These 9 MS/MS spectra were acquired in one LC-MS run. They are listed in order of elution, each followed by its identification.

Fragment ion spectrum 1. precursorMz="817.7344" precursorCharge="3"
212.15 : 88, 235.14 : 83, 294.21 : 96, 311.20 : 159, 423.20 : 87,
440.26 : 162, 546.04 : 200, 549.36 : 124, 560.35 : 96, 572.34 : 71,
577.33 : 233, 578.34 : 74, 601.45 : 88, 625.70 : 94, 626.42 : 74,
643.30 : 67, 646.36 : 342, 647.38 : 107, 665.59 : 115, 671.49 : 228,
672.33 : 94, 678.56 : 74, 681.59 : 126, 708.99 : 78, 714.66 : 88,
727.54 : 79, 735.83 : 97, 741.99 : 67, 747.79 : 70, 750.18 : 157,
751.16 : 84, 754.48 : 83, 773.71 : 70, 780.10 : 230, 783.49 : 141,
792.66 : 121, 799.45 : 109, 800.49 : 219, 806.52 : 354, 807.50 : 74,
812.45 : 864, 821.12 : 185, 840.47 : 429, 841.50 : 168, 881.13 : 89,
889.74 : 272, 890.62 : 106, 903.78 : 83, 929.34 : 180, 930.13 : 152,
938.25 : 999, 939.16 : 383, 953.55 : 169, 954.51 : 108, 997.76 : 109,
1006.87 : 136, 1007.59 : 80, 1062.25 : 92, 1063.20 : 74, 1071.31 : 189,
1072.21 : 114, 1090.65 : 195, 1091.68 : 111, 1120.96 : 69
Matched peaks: 549.36 [y5], 646.36 [y6], 783.49 [y7], 840.47 [y8], 953.55 [y9], 1090.65 [y10], 546.04 [y10^2], 678.56 [y12^2], 792.66 [y15^2], 821.12 [y16^2], 889.74 [y17^2], 938.25 [y18^2], 1006.87 [y19^2], 1071.31 [y20^2], 714.66 [y20^3], 780.10 [y22^3], 212.15 [b2], 311.20 [b3], 440.26 [b4], 577.33 [b5], 681.59 [b13^2], 750.18 [b14^2], 806.52 [b15^2], 903.78 [b17^2], 294.21 [b3-NH3], 423.20 [b4-NH3], 578.34 [b5 iso1], 647.38 [y6 iso1], 841.50 [y8 iso1], 1091.68 [y10 iso1]
Leading candidate: NPVEHPHGGGNHQHIGHPSTVSR
Reliability: 99%
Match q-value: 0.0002
Order not fixed by the main ion series: G9-N11, H12-Q13, S19-R23

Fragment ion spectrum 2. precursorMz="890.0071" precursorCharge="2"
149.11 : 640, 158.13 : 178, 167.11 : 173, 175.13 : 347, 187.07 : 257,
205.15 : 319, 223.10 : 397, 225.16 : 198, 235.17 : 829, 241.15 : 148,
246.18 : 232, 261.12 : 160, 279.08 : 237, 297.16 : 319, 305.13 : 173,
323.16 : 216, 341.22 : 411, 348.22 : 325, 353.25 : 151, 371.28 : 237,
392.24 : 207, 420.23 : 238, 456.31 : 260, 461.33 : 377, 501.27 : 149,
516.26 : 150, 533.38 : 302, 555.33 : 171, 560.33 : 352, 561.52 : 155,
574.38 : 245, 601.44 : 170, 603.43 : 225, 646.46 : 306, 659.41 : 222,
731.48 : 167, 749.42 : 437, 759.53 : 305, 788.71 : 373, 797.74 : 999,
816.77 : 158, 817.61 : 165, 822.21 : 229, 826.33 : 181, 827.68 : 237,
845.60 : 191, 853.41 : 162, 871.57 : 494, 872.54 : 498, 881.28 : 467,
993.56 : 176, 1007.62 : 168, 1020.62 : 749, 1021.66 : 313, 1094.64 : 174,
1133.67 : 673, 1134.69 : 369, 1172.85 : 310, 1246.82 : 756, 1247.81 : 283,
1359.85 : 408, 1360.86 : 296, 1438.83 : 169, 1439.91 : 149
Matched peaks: 341.22 [y3], 456.31 [y4], 555.33 [y5], 749.42 [y7], 1020.62 [y10], 1133.67 [y11], 1246.82 [y12], 1359.85 [y13], 797.74 [y15^2], 420.23 [b4], 533.38 [b5], 646.46 [b6], 759.53 [b7], 1438.83 [b14], 187.07 [y2-NH3], 323.16 [y3-H2O], 516.26 [b5-NH3], 158.13 [a2], 392.24 [a4], 731.48 [a7 or y7-H2O], 788.71 [b15^2 or y15-H2O^2], 881.28 [precursor-H2O^2], 1021.66 [y10 iso1], 1134.69 [y11 iso1], 1247.81 [y12 iso1], 1360.86 [y13 iso1], 1439.91 [b14 iso1]
Leading candidate: GKPHLIIGTIGHVDHGK
Reliability: 99%
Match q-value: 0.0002
Order not fixed by the main ion series: G1-K2, P3-H4, G8-I10, G11-H12, H15-K17

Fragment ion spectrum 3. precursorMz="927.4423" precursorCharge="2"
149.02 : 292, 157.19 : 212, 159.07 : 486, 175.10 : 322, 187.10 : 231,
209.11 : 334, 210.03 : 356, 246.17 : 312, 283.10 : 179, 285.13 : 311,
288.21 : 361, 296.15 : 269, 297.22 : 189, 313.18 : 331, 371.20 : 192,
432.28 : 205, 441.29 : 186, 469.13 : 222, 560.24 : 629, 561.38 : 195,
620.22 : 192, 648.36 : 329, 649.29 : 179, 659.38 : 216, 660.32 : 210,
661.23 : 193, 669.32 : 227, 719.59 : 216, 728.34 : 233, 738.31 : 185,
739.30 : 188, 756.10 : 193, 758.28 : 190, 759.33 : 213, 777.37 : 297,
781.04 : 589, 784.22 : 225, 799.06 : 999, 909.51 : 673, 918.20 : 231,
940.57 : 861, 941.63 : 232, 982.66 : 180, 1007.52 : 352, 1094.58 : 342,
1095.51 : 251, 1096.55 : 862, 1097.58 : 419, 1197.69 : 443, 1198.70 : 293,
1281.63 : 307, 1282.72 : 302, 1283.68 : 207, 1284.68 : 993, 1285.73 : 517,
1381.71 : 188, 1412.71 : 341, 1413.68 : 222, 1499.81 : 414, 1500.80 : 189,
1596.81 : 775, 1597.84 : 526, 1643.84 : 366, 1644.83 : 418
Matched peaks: 175.10 [y1], 288.21 [y2], 648.36 [y5], 777.37 [y6], 940.57 [y7], 1096.55 [y9], 1197.69 [y10], 1284.68 [y11], 1412.71 [y13], 1499.81 [y14], 1596.81 [y15], 799.06 [y15^2], 159.07 [b2], 758.28 [b9], 157.19 [y1-H2O], 759.33 [y6-H2O], 669.32 [y12-H2O^2], 649.29 [y5 iso1], 941.63 [y7 iso1], 1097.58 [y9 iso1], 1198.70 [y10 iso1], 1285.73 [y11 iso1], 1413.68 [y13 iso1], 1500.80 [y14 iso1], 1597.84 [y15 iso1]
Leading candidate: SAVPSGASTGVYEAC(cam)ELR
Reliability: 99%
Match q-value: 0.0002
Order not fixed by the main ion series: S1-A2, G6-A7, G10-V11, A14-E16

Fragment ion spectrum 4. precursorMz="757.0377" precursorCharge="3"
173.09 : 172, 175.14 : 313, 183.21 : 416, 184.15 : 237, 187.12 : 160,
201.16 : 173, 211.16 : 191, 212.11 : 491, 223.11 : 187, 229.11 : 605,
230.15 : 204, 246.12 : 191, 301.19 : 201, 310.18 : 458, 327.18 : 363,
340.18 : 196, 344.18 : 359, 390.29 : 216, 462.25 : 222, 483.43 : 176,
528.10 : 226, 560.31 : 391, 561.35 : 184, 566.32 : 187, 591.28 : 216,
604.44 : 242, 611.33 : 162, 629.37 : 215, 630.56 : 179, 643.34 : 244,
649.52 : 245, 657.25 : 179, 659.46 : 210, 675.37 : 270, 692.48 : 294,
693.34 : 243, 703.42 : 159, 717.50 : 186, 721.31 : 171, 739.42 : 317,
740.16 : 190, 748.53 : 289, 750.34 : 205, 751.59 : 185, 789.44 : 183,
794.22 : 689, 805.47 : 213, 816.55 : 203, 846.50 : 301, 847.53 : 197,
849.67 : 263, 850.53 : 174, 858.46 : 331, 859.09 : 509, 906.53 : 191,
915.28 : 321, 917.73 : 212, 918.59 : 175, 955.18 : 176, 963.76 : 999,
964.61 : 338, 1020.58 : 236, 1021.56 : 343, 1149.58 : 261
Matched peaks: 390.29 [y4], 604.44 [y6], 717.50 [y7], 816.55 [y8], 917.73 [y9], 528.10 [y10^2], 649.52 [y13^2], 750.34 [y15^2], 794.22 [y16^2], 858.46 [y17^2], 915.28 [y18^2], 963.76 [y19^2], 229.11 [b2], 344.18 [b3], 301.19 [y3-H2O], 211.16 [b2-H2O], 201.16 [a2]
Leading candidate: NNDPIESSDAGDHTVITLAATK
Reliability: 99%
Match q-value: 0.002
Order not fixed by the main ion series: S8-D9, A10-D12, T17-L18, A19-K22

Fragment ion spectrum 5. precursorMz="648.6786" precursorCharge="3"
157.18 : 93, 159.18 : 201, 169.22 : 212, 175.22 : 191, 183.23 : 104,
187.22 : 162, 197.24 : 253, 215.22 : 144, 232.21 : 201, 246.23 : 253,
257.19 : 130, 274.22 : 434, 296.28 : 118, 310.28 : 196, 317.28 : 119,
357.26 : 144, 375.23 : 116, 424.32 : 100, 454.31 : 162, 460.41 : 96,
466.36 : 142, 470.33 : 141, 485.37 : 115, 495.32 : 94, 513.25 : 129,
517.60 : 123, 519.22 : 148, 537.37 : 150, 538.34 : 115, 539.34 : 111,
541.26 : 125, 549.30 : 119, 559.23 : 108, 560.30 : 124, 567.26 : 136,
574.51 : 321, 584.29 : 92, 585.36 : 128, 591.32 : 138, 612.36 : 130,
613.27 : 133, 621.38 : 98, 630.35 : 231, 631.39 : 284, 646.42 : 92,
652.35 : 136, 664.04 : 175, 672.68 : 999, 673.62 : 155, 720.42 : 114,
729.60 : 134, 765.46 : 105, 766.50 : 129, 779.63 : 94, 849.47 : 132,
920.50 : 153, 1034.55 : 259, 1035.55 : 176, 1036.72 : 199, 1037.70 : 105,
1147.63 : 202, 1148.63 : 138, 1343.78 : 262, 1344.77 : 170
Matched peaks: 175.22 [y1], 246.23 [y2], 317.28 [y3], 159.18 [y3^2], 454.31 [y4], 591.32 [y5], 296.28 [y5^2], 720.42 [y6], 849.47 [y7], 920.50 [y8], 1034.55 [y9], 1147.63 [y10], 574.51 [y10^2], 1343.78 [y12], 672.68 [y12^2], 779.63 [y14^2], 274.22 [b2], 157.18 [y1-H2O], 470.33 [b4-H2O], 1035.55 [y9 iso1], 1148.63 [y10 iso1], 1344.77 [y12 iso1]
Leading candidate: LC(cam)LTLPVLNAEEHHAAR
Reliability: 99%
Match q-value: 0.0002
Order not fixed by the main ion series: L1-C2, T4-L5, P6-V7

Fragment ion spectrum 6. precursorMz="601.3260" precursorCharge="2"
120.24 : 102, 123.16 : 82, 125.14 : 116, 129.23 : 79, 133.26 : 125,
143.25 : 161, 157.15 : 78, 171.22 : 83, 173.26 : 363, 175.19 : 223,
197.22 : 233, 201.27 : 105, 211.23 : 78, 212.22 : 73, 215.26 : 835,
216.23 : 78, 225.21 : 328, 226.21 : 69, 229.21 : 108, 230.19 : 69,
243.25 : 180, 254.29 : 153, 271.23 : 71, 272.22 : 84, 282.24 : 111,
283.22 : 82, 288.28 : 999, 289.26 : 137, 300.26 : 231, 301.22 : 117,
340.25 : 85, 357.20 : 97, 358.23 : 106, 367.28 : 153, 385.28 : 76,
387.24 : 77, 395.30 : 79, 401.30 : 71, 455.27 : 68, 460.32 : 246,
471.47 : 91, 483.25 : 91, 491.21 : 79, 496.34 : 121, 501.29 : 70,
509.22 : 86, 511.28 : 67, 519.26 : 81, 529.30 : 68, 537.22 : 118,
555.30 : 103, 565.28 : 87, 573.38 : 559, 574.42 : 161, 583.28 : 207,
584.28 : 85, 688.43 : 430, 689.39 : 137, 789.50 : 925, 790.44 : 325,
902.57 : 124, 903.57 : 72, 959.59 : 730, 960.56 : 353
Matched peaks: 175.19 [y1], 288.28 [y2], 460.32 [y4], 573.38 [y5], 688.43 [y6], 789.50 [y7], 902.57 [y8], 959.59 [y9], 243.25 [b2], 300.26 [b3], 157.15 [y1-H2O], 271.23 [y2-NH3], 225.21 [b2-H2O], 282.24 [b3-H2O], 496.34 [b5-H2O], 215.26 [a2], 272.22 [a3], 574.42 [y5 iso1], 689.39 [y6 iso1], 790.44 [y7 iso1], 903.57 [y8 iso1], 960.56 [y9 iso1]
Leading candidate: ELGLTDLGDIR
Reliability: 99%
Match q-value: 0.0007
Order not fixed by the main ion series: E1-L2, G8-D9

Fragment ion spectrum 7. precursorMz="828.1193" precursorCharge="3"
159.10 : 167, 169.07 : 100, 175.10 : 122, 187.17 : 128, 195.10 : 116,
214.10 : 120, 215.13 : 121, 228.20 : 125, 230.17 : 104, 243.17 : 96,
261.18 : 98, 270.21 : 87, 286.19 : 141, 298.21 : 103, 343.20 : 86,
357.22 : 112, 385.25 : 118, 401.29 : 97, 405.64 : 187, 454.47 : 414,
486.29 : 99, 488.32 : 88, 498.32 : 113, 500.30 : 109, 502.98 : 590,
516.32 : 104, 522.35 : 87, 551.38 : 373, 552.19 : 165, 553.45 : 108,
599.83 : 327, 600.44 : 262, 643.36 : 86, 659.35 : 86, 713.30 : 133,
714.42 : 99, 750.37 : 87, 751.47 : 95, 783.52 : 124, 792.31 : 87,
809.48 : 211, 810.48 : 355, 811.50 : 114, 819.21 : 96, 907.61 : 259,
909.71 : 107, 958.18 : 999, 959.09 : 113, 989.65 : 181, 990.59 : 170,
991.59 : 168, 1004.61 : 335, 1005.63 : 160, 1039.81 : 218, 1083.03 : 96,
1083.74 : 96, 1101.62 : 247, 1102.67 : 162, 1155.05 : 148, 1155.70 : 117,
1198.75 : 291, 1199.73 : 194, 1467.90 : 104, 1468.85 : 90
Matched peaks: 713.30 [y7], 357.22 [y7^2], 810.48 [y8], 907.61 [y9], 454.47 [y9^2], 1004.61 [y10], 502.98 [y10^2], 1101.62 [y11], 551.38 [y11^2], 1198.75 [y12], 599.83 [y12^2], 1467.90 [y15], 187.17 [b2], 286.19 [b3], 500.30 [b5], 169.07 [b2-H2O], 159.10 [a2], 175.10 [y1 or y3^2], 811.50 [y8 iso1], 1005.63 [y10 iso1], 1102.67 [y11 iso1], 1199.73 [y12 iso1], 1468.85 [y15 iso1]
Leading candidate: GEVLTPAFSLPATPPPPPPPAVSSR
Reliability: 90%
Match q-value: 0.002
Order not fixed by the main ion series: G1-E2, L4-T5, P6-L10, P11-T13, P19-R25

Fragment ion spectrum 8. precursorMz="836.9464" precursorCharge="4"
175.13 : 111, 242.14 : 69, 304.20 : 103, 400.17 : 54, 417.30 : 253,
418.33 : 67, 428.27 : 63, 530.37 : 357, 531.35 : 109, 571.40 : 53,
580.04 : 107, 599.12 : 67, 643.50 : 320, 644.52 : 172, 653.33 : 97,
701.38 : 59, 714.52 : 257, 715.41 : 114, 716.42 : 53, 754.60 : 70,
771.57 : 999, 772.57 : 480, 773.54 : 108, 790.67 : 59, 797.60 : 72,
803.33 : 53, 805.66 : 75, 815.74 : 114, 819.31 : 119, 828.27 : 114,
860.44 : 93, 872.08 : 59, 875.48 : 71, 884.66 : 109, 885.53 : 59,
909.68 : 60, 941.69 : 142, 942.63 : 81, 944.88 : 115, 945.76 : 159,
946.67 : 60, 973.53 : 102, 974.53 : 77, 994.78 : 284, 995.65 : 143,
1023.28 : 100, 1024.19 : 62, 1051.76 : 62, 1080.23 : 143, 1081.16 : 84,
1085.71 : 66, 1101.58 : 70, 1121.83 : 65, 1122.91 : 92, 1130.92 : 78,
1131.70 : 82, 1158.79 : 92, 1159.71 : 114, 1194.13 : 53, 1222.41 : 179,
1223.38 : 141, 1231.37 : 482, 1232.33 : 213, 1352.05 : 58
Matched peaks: 175.13 [y1], 304.20 [y2], 417.30 [y3], 530.37 [y4], 643.50 [y5], 714.52 [y6], 771.57 [y7], 884.66 [y8], 941.69 [y9], 1085.71 [y11], 1122.91 [y23^2], 242.14 [b2], 428.27 [b4], 803.33 [b7], 860.44 [b8], 973.53 [b9], 1101.58 [b10], 580.04 [b11^2], 653.33 [b12^2], 909.68 [b16^2], 944.88 [b17^2], 994.78 [b18^2], 1023.28 [b19^2], 1051.76 [b20^2], 1080.23 [b21^2], 1130.92 [b22^2], 1231.37 [b25^2], 754.60 [y7-NH3], 1121.83 [b22-H2O^2], 1222.41 [b25-H2O^2], 418.33 [y3 iso1], 531.35 [y4 iso1], 644.52 [y5 iso1], 715.41 [y6 iso1], 772.57 [y7 iso1], 885.53 [y8 iso1], 942.63 [y9 iso1], 974.53 [b9 iso1]
Leading candidate: KLADNC(cam)TGLQGFLVYHAVGGGTGSGLGALLLER
Reliability: 99%
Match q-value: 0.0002
Order not fixed by the main ion series: K1-L2, A3-D4, N5-T7, L13-H16, G23-S24

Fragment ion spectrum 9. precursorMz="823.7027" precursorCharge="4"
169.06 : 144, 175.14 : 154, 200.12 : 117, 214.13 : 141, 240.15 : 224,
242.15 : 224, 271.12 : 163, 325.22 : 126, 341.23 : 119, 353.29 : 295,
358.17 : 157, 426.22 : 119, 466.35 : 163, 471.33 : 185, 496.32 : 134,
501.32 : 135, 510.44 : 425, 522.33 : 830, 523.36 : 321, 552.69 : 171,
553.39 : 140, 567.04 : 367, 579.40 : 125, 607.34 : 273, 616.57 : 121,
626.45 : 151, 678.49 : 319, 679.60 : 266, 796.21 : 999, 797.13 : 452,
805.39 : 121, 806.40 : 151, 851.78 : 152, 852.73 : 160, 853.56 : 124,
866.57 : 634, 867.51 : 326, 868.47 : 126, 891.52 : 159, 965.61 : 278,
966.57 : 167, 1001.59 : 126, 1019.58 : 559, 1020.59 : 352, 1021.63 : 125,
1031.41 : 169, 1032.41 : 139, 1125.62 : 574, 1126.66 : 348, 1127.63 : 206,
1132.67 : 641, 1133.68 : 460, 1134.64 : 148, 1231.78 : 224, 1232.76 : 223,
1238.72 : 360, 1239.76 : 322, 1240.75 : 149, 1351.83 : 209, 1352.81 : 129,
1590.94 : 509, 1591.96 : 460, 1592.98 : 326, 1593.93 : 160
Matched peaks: 175.14 [y1], 522.33 [y4], 678.49 [y6], 866.57 [y8], 965.61 [y9], 1125.62 [y10], 1238.72 [y11], 1351.83 [y12], 1590.94 [y15], 796.21 [y15^2], 852.73 [y16^2], 1031.41 [y20^2], 242.15 [b2], 341.23 [b3], 607.34 [b5], 1019.58 [b9], 510.44 [b9^2], 1132.67 [b10], 567.04 [b10^2], 1231.78 [b11], 616.57 [b11^2], 851.78 [b16^2], 1001.59 [b9-H2O], 214.13 [a2], 579.40 [a5], 523.36 [y4 iso1], 867.51 [y8 iso1], 966.57 [y9 iso1], 1020.59 [b9 iso1], 1126.66 [y10 iso1], 1133.68 [b10 iso1], 1239.76 [y11 iso1], 1352.81 [y12 iso1], 1591.96 [y15 iso1]
Leading candidate: IQVEHPVSELVSGVNLPAALLC(cam)VGMGVPLHR
Reliability: 99%
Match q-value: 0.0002
Order not fixed by the main ion series: I1-Q2, E4-H5, P6-E9, S12-N15, P17-A19, G24-M25, G26-V27, P28-H30

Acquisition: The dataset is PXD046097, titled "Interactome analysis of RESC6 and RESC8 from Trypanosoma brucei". Biological source: Trypanosoma brucei. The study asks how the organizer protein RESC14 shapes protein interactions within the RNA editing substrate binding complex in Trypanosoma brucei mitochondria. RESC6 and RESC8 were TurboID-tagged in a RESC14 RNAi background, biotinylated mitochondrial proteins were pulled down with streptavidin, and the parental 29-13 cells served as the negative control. Sample conditions: strain: procyclic form 29-13; material: mitochondrial extract; extract: streptavidin pulldown of biotinylated proteins; genotype: RESC6-TurboID, RESC14 RNAi. The digesting enzyme was trypsin. Fragmentation was carried out by HCD, with Orbitrap Fusion Lumos as the instrument. MS2 resolution: low (0.5 m/z tolerance).